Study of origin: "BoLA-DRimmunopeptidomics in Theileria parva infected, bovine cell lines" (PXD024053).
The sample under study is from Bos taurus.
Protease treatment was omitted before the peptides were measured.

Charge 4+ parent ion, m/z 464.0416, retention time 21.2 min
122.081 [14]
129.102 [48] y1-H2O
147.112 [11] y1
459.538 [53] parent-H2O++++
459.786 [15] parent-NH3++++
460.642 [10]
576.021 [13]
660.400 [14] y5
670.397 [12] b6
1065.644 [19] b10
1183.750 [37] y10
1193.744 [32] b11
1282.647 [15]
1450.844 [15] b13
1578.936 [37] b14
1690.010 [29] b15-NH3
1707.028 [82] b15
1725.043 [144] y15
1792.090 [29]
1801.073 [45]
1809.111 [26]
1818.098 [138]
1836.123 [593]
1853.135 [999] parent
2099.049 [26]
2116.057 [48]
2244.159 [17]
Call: KVRGQTPKVAKQEKKK, probability 0.90
Mods: none; Mass error: +0.1 ppm; Cleavages seen: 7 of 15; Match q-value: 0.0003; Stretches of unproven order: V2-T6, P7-A10, Q12-E13